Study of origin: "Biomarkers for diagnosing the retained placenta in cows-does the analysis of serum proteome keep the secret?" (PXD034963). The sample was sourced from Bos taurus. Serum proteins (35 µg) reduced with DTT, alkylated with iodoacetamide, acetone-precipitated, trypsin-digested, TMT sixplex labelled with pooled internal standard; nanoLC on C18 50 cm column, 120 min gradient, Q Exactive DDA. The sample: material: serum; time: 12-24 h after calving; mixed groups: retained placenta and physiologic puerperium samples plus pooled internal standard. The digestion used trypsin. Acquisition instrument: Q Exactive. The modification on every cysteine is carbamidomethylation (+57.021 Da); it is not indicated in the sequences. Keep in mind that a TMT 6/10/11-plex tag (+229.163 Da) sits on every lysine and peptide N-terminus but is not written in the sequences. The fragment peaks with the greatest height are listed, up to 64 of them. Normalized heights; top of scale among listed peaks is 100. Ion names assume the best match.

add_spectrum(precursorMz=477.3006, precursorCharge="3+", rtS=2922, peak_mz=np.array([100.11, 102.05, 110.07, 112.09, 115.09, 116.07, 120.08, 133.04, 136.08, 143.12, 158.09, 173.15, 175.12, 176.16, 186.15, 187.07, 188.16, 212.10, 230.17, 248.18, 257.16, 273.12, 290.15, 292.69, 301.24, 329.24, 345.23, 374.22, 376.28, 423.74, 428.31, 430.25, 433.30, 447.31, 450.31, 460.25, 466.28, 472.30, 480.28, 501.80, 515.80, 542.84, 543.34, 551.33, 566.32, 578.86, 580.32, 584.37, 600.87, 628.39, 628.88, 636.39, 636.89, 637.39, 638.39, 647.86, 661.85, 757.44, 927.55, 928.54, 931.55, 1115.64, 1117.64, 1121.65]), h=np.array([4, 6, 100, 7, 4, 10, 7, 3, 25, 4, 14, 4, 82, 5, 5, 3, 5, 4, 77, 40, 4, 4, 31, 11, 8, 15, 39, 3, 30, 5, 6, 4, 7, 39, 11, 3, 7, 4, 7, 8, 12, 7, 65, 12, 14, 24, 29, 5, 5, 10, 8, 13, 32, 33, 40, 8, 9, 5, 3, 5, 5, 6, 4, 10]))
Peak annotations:
| m/z | ion |
|---|---|
| 112.09 | R-NH3 immonium |
| 158.09 | y1-NH3 |
| 175.12 | y1 |
| 230.17 | tag ion |
| 257.16 | y2-NH3 |
| 301.24 | a1 |
| 329.24 | b1 |
| 345.23 | y3 |
| 428.31 | b2 |
| 450.31 | b4++ |
| 460.25 | y4 |
| 501.80 | y7++ |
| 543.34 | b6++ |
| 551.33 | y8++ |
| 578.86 | b7++ |
| 628.39 | b8++ |
Possible sequences: {"VVNKADAVR": "99%"}
Modifications: only the fixed ones; Elemental formula: C57[13C]8H114N16[15N]2O17; Bond coverage: 7 of 8; Protein match: Inter-alpha-trypsin inhibitor heavy chain H4 (ITIH4, Q3T052); Location: 58-66